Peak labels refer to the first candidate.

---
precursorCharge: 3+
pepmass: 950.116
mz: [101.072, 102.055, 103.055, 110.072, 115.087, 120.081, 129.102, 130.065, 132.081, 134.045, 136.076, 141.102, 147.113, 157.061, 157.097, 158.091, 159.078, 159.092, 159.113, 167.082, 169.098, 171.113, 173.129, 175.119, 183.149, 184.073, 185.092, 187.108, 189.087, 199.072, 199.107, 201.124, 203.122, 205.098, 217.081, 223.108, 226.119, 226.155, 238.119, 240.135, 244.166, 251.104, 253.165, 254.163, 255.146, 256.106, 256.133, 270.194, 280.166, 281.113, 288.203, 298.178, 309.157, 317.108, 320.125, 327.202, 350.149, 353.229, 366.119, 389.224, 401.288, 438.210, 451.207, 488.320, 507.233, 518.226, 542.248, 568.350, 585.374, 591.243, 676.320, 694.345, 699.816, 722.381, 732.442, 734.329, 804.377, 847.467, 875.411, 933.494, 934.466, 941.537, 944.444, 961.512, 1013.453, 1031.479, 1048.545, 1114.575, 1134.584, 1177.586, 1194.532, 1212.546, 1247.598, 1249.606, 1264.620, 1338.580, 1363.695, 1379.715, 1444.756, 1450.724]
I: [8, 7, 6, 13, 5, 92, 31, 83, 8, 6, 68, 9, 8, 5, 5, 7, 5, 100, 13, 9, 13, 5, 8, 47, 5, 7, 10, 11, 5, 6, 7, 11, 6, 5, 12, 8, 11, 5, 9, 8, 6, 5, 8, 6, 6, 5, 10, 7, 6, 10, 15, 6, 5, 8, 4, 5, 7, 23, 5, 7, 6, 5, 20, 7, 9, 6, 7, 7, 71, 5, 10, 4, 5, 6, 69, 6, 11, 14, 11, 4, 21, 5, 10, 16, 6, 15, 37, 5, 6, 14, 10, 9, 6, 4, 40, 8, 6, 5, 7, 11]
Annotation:
y1+ +R	175.119
y2+ +L	288.203
y3+ +L	401.288
y4+ +S	488.320
y5+ +P	585.374
y6+ +F	732.442
y7+ +D	847.467
y8+ +N	961.512
y9+ +S	1048.545
y10+ +E	1177.586
y11+ +S	1264.620
y12+ +V	1363.695
y13+ +S	1450.724
b2+ +IR	270.194
b3+ +T(ph)	451.207
b5+ +PQ	676.320
b6+ +Q	804.377
b7+ +A	875.411
b7++	438.210
b10+ +SSY	1212.546
b11++ +W	699.816
y1-NH3+	158.091
y5-NH3+	568.350
y11-NH3+	1247.598
b2-NH3+	253.165
b3-H3PO4+	353.229
b7-H3PO4++	389.224
b9-H2O+	1031.479
b10-H3PO4+	1114.575
b10-H2O+	1194.532
b12-H3PO4++	694.345
b12-H2O++	734.329
precursor-NH3+++	944.444
int(PS-CO)	157.097
int(AS)	159.078
int(SV-CO)	159.113
int(PS-H2O)	167.082
int(SV-H2O)	169.098
int(SL-CO)	173.129
int(PS)	185.092
int(SV)	187.108
int(SE-CO)	189.087
int(SE-H2O)	199.072
int(SL)	201.124
int(SE)	217.081
int(SY-CO)	223.108
int(PQ)	226.119
int(SY)	251.104
int(PSL-H2O)	280.166
int(PSL)	298.178
int(SND)	317.108
int(YW)	350.149
Q immonium	101.072
E immonium	102.055
F immonium	120.081
Y immonium	136.076
W immonium	159.092
Putative peptide: IRT(ph)PQQASSYWSVSESNDFPSLLR
P(correct): 99%
Runners-up: none
Mods: phosphorylation on T3
Neutral mass: 2847.326 Da

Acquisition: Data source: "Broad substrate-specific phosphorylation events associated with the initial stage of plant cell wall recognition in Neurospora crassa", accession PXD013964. The sample was obtained from Neurospora crassa. The proteins had been digested by trypsin. Instrument | Q Exactive.